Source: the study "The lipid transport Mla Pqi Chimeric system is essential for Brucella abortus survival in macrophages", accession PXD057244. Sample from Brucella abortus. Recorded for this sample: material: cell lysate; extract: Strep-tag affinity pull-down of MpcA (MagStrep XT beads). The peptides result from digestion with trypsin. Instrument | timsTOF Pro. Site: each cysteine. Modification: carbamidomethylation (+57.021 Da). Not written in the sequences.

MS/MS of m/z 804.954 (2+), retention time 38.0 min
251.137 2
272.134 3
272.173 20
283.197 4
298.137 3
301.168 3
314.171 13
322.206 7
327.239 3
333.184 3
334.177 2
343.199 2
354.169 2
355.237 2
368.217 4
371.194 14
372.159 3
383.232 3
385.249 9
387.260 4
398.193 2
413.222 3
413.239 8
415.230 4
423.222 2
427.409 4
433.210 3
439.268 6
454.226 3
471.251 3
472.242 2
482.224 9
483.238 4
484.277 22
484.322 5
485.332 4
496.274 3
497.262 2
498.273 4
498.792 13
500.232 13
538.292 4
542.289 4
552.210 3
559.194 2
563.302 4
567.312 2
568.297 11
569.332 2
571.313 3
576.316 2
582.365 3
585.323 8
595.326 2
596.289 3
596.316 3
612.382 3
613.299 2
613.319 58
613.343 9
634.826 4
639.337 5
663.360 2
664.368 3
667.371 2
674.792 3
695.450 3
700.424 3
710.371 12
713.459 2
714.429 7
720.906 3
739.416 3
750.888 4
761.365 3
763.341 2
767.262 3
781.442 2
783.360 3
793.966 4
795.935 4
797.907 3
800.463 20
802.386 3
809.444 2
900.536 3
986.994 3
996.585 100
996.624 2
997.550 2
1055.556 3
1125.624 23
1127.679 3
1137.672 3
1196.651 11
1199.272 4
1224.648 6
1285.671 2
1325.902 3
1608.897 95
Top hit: LGLEAEPVSTQVIPR (confidence 0.99)
Molecular formula: C71H121N19O23
Calculated monoisotopic mass: 1607.8883 Da
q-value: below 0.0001
From protein: Adenylosuccinate lyase (purB, Q57DQ7)
Protein positions: 205-219
Peaks accounted for:
y2	272.173
int. LEA	314.171
int. GLEA	371.194
b4	413.239
b5	484.277
y4	484.322
y9++	498.792
a6	585.323
y5	612.382
b6	613.319
y12++	663.360
b7	710.371
a8	781.442
y7	800.463
b8	809.444
y9	996.585
y10	1125.624
y11	1196.651
b12	1224.648
precursor	1608.897